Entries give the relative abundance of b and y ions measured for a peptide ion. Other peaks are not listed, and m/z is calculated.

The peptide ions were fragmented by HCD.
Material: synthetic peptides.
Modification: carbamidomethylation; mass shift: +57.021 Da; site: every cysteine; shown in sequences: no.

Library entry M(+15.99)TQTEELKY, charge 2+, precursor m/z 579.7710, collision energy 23
182.081 49 y1
249.090 67 b2
310.176 100 y2
377.149 28 b3
423.260 42 y3
455.729 7 y7(2+)
478.197 16 b4
489.234 33 b8(2+)
506.253 2 y8(2+)
552.303 28 y4
607.239 15 b5
681.345 27 y5
736.282 33 b6
782.393 63 y6
849.366 49 b7
910.452 60 y7
977.461 10 b8
1011.499 19 y8

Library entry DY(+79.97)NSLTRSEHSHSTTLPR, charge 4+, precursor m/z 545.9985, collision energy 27
175.119 3 y1
272.172 6 y2
337.695 2 y6(2+)
359.064 25 b2
385.256 4 y3
406.225 8 y7(2+)
449.741 12 y8(2+)
469.908 4 y12(3+)
473.107 7 b3
486.303 13 y4
503.204 8 b12(3+)
503.590 20 y13(3+)
518.270 9 y9(2+)
532.214 4 b13(3+)
541.285 20 y14(3+)
570.296 43 y15(3+)
587.351 13 y5
608.310 100 y16(3+)
642.256 4 b10(2+)
674.383 22 y6
685.772 3 b11(2+)
689.320 16 y17(3+)
811.442 2 y7
898.474 2 y8

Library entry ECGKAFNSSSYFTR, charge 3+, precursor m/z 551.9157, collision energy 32
175.119 15 y1
212.121 2 y3(2+)
276.167 16 y2
290.081 5 b2
293.653 6 y4(2+)
337.169 1 y5(2+)
423.235 70 y3
546.234 2 b5
586.298 59 y4
616.256 2 b11(2+)
654.323 2 y11(2+)
673.330 100 y5
682.833 11 y12(2+)
693.302 3 b6
760.362 43 y6
762.849 5 y13(2+)
807.345 1 b7
847.394 26 y7
961.437 9 y8
1108.506 6 y9
1179.543 6 y10

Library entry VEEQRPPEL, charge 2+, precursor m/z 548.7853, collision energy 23
132.102 7 y1
229.118 69 b2
358.161 9 b3
358.197 2 y3
370.190 2 b6(2+)
418.717 3 b7(2+)
434.730 12 y7(2+)
455.250 37 y4
483.238 24 b8(2+)
486.219 4 b4
499.251 12 y8(2+)
611.351 20 y5
642.321 31 b5
739.410 25 y6
868.452 100 y7
965.469 7 b8
997.495 19 y8

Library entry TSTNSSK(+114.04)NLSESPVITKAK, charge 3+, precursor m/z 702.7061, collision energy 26
147.113 5 y1
189.087 31 b2
218.150 6 y2
290.135 2 b3
346.245 6 y3
378.753 44 y7(2+)
404.178 6 b4
422.269 25 y8(2+)
447.293 16 y4
467.715 3 b8(2+)
486.790 4 y9(2+)
491.210 8 b5
524.257 9 b9(2+)
530.306 15 y10(2+)
560.377 19 y5
567.773 8 b10(2+)
578.242 2 b6
586.848 6 y11(2+)
632.294 6 b11(2+)
643.869 8 y12(2+)
659.445 13 y6
675.810 11 b12(2+)
724.337 3 b13(2+)
756.498 100 y7
764.938 8 y13(2+)
808.454 27 y14(2+)
820.380 6 b7
843.530 52 y8
851.970 49 y15(2+)
908.992 51 y16(2+)
934.422 13 b8
959.516 84 y17(2+)
972.572 38 y9
1003.032 13 y18(2+)
1047.506 13 b9
1059.604 52 y10
1134.539 4 b10
1172.688 5 y11
1263.581 4 b11
1286.731 4 y12
1350.613 8 b12